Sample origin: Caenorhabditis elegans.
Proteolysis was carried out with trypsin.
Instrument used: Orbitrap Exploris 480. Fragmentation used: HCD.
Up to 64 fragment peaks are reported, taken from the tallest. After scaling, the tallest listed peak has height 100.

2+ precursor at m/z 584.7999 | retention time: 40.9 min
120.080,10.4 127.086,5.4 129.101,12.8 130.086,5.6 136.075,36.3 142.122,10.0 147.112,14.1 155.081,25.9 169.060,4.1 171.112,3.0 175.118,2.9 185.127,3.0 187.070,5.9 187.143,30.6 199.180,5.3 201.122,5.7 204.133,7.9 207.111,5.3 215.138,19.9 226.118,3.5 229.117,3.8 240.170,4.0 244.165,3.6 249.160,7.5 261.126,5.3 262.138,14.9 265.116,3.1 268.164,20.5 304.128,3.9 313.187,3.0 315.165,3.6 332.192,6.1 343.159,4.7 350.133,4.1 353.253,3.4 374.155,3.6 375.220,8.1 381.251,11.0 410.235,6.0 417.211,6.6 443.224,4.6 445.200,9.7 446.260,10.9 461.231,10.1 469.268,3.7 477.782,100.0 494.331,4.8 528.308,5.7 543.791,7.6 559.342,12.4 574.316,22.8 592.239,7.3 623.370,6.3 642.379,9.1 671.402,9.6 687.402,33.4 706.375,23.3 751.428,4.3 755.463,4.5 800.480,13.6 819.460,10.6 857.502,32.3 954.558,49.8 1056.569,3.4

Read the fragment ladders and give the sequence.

The neutral mass is 1167.585 Da for the 2+ precursor at m/z 584.7999.

The y series is read from the C-terminus and starts from water plus a proton (19.018):
y1 147.112: +128.094 = K
y2 262.138: +115.026 = D
y3 375.220: +113.082 = L/I
y4 446.260: +71.040 = A
y5 559.342: +113.082 = L/I
y6 706.375: +147.033 = M(+15.99)
y7 819.460: +113.085 = L/I
Taking the last y ion from MH+ leaves 349.13 = a gap that could be W + Y

We read the b series from the N-terminus, starting from a proton (1.007):
b? 187.070: +186.063 = a gap that could be W, or A + D, or E + G
b? 350.133: +163.063 = Y

From these steps alone: [gap 186.063]YLM[Oxidation]LALDK. L is written for L/I.

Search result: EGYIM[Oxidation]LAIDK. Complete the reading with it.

186.063 = EG (calculated 186.064)
Calculated mass 1167.585 Da; observed 1167.585 Da.

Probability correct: 0.99
Annotated peaks:
| m/z | ion |
|---|---|
| 129.101 | y1-H2O |
| 130.086 | y1-NH3 |
| 136.075 | Y immonium |
| 147.112 | y1 |
| 169.060 | b2-H2O |
| 187.070 | b2 |
| 262.138 | y2 |
| 350.133 | b3 |
| 375.220 | y3 |
| 410.235 | y7²⁺ |
| 446.260 | y4 |
| 559.342 | y5 |
| 592.239 | b5-H2O |
| 642.379 | y6-CH4SO |
| 706.375 | y6 |
| 755.463 | y7-CH4SO |
| 819.460 | y7 |